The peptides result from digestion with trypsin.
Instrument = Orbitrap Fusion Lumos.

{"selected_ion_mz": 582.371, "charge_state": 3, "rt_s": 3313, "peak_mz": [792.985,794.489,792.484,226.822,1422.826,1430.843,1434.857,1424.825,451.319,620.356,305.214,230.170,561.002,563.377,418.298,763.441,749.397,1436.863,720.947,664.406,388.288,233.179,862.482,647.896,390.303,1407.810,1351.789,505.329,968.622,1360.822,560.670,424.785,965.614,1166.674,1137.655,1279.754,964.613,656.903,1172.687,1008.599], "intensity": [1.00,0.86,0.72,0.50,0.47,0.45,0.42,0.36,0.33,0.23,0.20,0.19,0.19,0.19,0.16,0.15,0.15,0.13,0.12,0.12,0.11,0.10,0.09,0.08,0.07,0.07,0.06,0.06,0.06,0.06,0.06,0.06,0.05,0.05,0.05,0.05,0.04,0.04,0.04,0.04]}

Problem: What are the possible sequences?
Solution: [TMTpro]-LSDEIK[TMTpro]K[TMTpro]
Probability correct: 0.90
Competing matches: [TMTpro]-LSDELK[TMTpro]K[TMTpro] (0.10)
The I/L forms fit the peaks equally well.

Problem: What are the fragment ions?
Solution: 451.32 is y1 | 620.36 is b3 | 305.21 is cleaved tag | 563.38 is y4++ | 418.30 is b1 | 749.40 is b4 | 664.41 is y6++ | 862.48 is b5 | 647.90 is b6++ | 390.30 is a1 | 505.33 is b2

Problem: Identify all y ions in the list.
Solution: y1, y4 and y6.

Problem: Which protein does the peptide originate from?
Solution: Putative actin-binding protein (Bd0697, Q6MPZ1), residues 42 to 48 (shared; other genes: 1).

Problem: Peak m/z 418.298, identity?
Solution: mz=418.298; ion=b1; description=the first residue (L), charge 1+

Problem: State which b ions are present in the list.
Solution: b1, b2, b3, b4, b5 and b6.